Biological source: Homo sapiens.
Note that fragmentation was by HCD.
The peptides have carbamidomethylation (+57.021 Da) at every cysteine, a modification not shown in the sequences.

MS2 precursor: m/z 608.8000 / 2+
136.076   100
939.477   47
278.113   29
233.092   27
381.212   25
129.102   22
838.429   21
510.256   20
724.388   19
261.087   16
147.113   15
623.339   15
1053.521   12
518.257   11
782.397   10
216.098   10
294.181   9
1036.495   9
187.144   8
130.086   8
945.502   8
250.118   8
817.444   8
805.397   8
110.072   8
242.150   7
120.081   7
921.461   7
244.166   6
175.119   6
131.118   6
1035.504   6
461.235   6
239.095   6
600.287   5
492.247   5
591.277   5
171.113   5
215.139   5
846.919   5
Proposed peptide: YNTNTLESFK
How sure: 90%
Calculated mass: 1215.5772 Da; Backbone bonds with an ion: 9 of 9; Order taken from the database: none
Identified fragments:
136.08,Y immonium
939.48,y8
278.11,b2
381.21,y3
129.10,y1-18
838.43,y7
510.26,y4
724.39,y6
261.09,b2-17
147.11,y1
623.34,y5
1053.52,y9
518.26,y9-18^2+
216.10,NT internal
294.18,y2
1036.50,y9-17
187.14,TL-28 internal
130.09,y1-17
250.12,a2
120.08,F immonium
921.46,y8-18
1035.50,y9-18
461.24,y8-18^2+
600.29,p-17^2+
492.25,y4-18
215.14,TL internal